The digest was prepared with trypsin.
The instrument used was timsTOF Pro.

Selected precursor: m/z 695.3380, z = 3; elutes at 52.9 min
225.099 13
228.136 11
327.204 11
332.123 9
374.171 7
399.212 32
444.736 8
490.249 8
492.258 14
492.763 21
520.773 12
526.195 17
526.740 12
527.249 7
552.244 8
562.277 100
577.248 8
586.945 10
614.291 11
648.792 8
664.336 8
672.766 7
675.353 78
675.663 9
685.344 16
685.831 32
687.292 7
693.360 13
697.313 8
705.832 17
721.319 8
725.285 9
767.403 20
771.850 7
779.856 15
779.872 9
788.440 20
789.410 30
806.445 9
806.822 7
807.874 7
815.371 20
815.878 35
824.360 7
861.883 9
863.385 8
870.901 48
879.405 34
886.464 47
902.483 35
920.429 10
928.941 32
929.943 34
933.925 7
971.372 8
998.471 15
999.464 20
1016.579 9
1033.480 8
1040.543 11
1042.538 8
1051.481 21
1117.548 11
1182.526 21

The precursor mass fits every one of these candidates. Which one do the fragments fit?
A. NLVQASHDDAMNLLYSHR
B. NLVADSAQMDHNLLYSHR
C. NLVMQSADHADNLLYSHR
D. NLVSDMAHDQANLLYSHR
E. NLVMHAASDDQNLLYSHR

A, peptide NLVQASHDDAMNLLYSHR. Counting the matched b and y ions gives 14 for A, 11 for B, 11 for C, 11 for D and 11 for E.

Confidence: 0.99
Assignments: 225.099 -> int. SH; 228.136 -> b2; 327.204 -> b3; 399.212 -> y3; 562.277 -> y4; 648.792 -> b12++; 675.353 -> y5; 779.856 -> y13++; 788.440 -> y6; 815.371 -> y14++; 815.878 -> y14++ 13C; 870.901 -> y15-NH3++; 879.405 -> y15++; 902.483 -> y7; 920.429 -> y16-NH3++; 928.941 -> y16++; 1033.480 -> b10-H2O; 1051.481 -> b10; 1182.526 -> b11